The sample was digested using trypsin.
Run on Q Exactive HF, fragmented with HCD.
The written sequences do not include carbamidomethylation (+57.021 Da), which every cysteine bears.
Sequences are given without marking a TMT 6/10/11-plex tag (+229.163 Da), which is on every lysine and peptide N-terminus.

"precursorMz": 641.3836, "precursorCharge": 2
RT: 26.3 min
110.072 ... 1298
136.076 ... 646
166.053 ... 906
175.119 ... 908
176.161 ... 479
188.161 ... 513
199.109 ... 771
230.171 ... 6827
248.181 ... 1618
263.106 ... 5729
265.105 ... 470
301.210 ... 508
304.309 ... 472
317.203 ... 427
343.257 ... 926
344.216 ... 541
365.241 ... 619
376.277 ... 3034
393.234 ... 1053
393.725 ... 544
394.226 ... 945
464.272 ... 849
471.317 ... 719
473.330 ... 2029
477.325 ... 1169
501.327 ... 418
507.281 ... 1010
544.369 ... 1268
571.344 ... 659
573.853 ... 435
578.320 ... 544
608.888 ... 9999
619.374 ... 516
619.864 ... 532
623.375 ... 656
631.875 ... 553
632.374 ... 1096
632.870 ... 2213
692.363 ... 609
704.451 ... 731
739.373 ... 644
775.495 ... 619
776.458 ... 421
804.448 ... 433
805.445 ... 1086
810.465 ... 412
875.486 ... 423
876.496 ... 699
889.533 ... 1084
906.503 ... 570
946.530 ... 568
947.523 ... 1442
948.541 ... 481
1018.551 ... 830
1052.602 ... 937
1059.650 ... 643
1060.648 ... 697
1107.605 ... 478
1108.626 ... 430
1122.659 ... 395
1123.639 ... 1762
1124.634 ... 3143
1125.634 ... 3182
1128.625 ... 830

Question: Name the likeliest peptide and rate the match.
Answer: YNANLTK
Confidence in the match: 99%
Other possibilities: none close

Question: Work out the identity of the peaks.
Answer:
m/z 376.277: y1
m/z 477.325: y2
m/z 704.451: y4
m/z 775.495: y5
m/z 889.533: y6
m/z 393.234: b1
m/z 507.281: b2
m/z 578.320: b3
m/z 692.363: b4
m/z 805.445: b5
m/z 906.503: b6
m/z 344.216: y4-NH3++
m/z 365.241: a1
m/z 632.374: precursor-H2O++
m/z 632.870: precursor-NH3++
m/z 136.076: imm Y
m/z 230.171: tag ion

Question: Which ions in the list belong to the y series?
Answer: y1, y2, y4, y5 and y6.

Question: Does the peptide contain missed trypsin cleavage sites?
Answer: No, none.